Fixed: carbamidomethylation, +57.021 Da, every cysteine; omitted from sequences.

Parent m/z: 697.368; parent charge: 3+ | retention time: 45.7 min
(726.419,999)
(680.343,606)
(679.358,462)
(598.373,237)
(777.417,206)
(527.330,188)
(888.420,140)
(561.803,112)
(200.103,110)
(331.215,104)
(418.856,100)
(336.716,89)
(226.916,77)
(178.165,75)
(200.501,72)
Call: RASLVAQPSTSSQSVQTSGAK
Assignment confidence: weak
Observed mass: 2089.082 Da
Ions assigned:
(726.419,999) [b7]
(680.343,606) [unknown]
(679.358,462) [unknown]
(598.373,237) [b6]
(777.417,206) [y8]
(527.330,188) [b5]
(888.420,140) [unknown]
(561.803,112) [unknown]
(200.103,110) [AQ internal]
(331.215,104) [unknown]
(418.856,100) [unknown]
(336.716,89) [unknown]
(226.916,77) [unknown]
(178.165,75) [unknown]
(200.501,72) [unknown]

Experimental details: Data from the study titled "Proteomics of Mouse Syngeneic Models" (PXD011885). The biological source of the sample is Mus musculus. Conditions of this sample: strain: 4T1; tumor type: breast cancer; extract: membrane-enriched fraction. Proteins were proteolysed with trypsin. Data were collected with HCD fragmentation on Q Exactive.